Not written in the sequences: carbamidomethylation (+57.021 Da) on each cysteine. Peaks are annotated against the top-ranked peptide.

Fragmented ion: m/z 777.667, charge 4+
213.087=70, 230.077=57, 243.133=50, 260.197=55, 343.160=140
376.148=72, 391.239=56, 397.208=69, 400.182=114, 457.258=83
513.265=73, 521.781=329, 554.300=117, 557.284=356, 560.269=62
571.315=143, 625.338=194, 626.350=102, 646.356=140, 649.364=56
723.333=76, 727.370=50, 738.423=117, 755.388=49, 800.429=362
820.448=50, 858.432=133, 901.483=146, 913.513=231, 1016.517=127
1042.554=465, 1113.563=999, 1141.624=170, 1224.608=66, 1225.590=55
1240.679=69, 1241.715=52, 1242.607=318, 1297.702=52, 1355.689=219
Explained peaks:
260.197,y2 +LK
391.239,y3 +M
554.300,y4 +Y
625.338,y5 +A
738.423,y6 +L
901.483,y7 +Y
1016.517,y8 +D
1113.563,y9 +P
557.284,y9++
1242.607,y10 +E
1355.689,y11 +L
646.356,b6
800.429,b8 +PG
913.513,b9 +I
457.258,b9++
1042.554,b10 +E
521.781,b10++
1141.624,b11 +V
571.315,b11++
649.364,b13++ +VG
1225.590,y10-NH3
513.265,b10-NH3++
213.087,internal-PD
230.077,internal-ND
243.133,internal-IE
343.160,internal-IND
376.148,internal-PDY
397.208,internal-PGIE
400.182,internal-GIND
560.269,internal-PDYLA
723.333,internal-PDYLAY
Hits:
#1 AIAKDFPGIEVVGINDLLEPDYLAYMLK - very strong
Monoisotopic mass: 3106.6301 Da; Matched intensity: 90%; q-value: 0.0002; Measured neutral mass: 3106.639 Da; Residues whose order the peaks leave open: A1-F6, P7-G8, V12-G13, I14-L17, L27-K28

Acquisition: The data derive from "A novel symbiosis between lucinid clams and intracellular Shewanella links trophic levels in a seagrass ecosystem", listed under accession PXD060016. Recorded for this sample: organism: Loripes orbiculatus with symbionts (Candidatus Thiodiazotropha taylori, Shewanella sp.); material: gill tissue; setting: intertidal seagrass sediment. Proteins were digested with trypsin. Mass spectrometer Q Exactive HF, fragmentation HCD.